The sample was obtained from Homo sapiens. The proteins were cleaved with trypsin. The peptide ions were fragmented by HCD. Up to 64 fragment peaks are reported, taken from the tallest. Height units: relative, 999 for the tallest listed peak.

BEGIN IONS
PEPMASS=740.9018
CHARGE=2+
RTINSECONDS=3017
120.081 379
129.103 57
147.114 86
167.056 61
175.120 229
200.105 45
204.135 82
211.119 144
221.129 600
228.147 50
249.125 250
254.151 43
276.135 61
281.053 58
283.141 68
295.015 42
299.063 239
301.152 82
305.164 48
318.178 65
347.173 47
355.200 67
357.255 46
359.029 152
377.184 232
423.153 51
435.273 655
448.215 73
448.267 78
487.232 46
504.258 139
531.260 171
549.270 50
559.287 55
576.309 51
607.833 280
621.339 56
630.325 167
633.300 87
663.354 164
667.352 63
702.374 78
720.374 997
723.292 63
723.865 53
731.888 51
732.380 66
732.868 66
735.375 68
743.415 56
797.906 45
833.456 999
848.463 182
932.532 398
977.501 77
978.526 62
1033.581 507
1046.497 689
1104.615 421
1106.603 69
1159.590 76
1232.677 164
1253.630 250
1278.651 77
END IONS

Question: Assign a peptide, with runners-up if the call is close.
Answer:
1) TFQATVLGSQMGLK - 99%

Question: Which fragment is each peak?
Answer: 120.081 imm F | 129.103 y1-H2O | 147.114 y1 | 200.105 internal-QA | 221.129 a2 | 249.125 b2 | 276.135 internal-FQ | 283.141 internal-QAT-H2O | 301.152 internal-QAT | 347.173 internal-FQA | 377.184 b3 | 448.267 y4 | 531.260 b5-H2O | 549.270 b5 | 559.287 y5-NH3 | 607.833 y12-H2O++ | 630.325 b6-H2O | 663.354 y6 | 702.374 y7-H2O | 720.374 y7 | 731.888 parent-H2O++ | 732.380 parent-NH3++ | 743.415 b7-H2O | 833.456 y8 | 932.532 y9 | 1033.581 y10 | 1104.615 y11 | 1232.677 y12

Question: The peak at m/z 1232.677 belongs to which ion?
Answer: It is y12 at m/z 1232.677: the last 12 residues (QATVLGSQMGLK), charge 1+.

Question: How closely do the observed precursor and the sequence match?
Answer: The m/z should be 740.8951 in theory, so the error is +9.1 ppm.

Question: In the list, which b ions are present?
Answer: b2, b3 and b5.

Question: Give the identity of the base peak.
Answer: m/z 833.456 is due to y8, that is, the last 8 residues (LGSQMGLK), charge 1+.